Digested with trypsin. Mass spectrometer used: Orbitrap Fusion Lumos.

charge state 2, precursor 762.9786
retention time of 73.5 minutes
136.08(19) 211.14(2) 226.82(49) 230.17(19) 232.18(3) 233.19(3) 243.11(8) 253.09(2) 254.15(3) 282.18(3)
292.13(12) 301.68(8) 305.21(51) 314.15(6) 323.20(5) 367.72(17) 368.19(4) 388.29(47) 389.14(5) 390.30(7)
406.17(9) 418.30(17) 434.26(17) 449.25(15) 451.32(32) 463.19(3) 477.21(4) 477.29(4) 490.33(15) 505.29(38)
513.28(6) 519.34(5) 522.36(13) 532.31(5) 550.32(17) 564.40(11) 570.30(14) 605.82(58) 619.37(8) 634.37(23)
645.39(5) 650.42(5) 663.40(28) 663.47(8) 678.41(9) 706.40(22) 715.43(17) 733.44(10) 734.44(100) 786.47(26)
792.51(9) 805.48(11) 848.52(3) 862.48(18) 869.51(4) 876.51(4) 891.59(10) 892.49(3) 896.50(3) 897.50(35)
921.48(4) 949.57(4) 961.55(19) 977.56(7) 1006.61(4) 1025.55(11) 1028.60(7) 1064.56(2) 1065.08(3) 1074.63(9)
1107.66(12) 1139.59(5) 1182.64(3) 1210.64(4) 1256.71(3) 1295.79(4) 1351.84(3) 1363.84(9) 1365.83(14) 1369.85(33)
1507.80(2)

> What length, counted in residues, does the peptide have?
A total of 8 residues.

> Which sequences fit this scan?
  [+304.2071]-ITDVEVLK[+304.2071] (0.99)

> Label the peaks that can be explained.
305.21 = tag ion; 390.30 = a1; 418.30 = b1; 451.32 = y1; 519.34 = b2; 564.40 = y2; 634.37 = b3; 663.47 = y3; 715.43 = b4-18; 733.44 = b4; 792.51 = y4; 862.48 = b5; 891.59 = y5; 961.55 = b6; 1006.61 = y6; 1074.63 = b7; 1107.66 = y7

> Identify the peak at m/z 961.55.
Identity of m/z 961.55: b6 - the first 6 residues (ITDVEV), charge 1+.

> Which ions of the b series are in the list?
b1, b2, b3, b4, b5, b6 and b7.

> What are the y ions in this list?
y1, y2, y3, y4, y5, y6 and y7.